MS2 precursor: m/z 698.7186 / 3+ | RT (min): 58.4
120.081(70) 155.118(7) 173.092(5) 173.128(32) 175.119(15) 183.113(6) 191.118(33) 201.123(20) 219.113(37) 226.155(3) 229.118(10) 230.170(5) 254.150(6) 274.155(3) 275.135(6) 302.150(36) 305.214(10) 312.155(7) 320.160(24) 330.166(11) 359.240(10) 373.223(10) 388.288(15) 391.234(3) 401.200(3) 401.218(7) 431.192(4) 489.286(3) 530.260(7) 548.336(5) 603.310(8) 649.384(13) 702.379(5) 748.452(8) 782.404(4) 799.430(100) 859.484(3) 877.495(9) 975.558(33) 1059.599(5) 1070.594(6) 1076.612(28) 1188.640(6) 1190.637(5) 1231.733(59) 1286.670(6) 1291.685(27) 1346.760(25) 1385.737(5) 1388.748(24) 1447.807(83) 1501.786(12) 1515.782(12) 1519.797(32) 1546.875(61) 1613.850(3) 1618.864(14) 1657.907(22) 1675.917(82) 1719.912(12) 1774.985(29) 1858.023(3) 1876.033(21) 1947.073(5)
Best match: FATVEVTDK(+304.21)PVDEALR [99%]
Modified residues: a TMTpro tag on K9
Elemental formula: C87[13C]7H153N21[15N]2O30
Calculated monoisotopic mass: 2093.1329 Da
Precursor error: +0.5 ppm
Measured neutral mass: 2093.134 Da
Order not shown by the fragments: D12-E13, A14-L15
Annotation: 175.119: y1, 359.240: y3, 603.310: y5, 702.379: y6, 799.430: y7, 1231.733: y8, 1346.760: y9, 1447.807: y10, 1546.875: y11, 1675.917: y12, 1774.985: y13, 1876.033: y14, 1947.073: y15, 219.113: b2, 320.160: b3, 782.404: y7-NH3, 1657.907: y12-H2O, 1858.023: y14-H2O, 302.150: b3-H2O, 401.218: b4-H2O, 530.260: b5-H2O, 191.118: a2, 173.092: int. AT, 173.128: int. TV-CO, 183.113: int. TV-H2O, 201.123: int. TV, 229.118: int. VE, 312.155: int. PVD, 330.166: int. TVE, 401.200: int. ATVE, 548.336: int. DK(+304.21), 649.384: int. TDK(+304.21), 748.452: int. VTDK(+304.21), 120.081: immonium F, 305.214: whole tag

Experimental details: The analysed material came from Rattus norvegicus. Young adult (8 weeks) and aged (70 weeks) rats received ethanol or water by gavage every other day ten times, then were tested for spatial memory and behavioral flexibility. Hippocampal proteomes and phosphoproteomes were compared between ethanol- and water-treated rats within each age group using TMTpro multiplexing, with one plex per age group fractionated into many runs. Conditions of this sample: material: hippocampus; time: young adult (8 weeks old at start); tmt mix: ethanol gavage and water gavage rats; fraction: 14. Digestion of the proteins employed trypsin. The peptides were measured on Q Exactive HF.